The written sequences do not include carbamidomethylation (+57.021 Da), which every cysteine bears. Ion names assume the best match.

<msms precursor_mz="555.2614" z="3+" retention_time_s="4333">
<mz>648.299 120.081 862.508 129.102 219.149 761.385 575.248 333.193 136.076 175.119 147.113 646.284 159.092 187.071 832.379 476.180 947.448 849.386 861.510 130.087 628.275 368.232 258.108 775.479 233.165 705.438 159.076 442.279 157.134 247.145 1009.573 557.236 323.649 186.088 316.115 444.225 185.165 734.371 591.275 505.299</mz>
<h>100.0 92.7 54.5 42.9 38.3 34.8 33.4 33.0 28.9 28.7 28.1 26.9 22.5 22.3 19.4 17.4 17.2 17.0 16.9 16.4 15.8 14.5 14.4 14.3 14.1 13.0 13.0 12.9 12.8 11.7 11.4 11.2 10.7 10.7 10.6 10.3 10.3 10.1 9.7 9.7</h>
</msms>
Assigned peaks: 147.113 is y1 +K; 333.193 is y2 +W; 591.275 is y4 +EE; 648.299 is y5 +G; 761.385 is y6 +L; 947.448 is y8 +DA; 476.180 is b4; 575.248 is b5 +V; 646.284 is b6 +A; 129.102 is y1-H2O; 130.087 is y1-NH3; 444.225 is y3-H2O; 557.236 is b5-H2O; 628.275 is b6-H2O; 159.076 is int AD-CO; 187.071 is int AD; 258.108 is int AAD; 316.115 is int GEE; 159.092 is Imm-W
Proposed sequence: [Carbamyl]-MATEVAADALGEEWK, 0.75
Neutral mass: 1662.762 Da

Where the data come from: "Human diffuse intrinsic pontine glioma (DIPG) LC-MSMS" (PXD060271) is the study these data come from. The material is from Homo sapiens. The protease here was trypsin. Note that the data were acquired on Q Exactive HF with HCD fragmentation.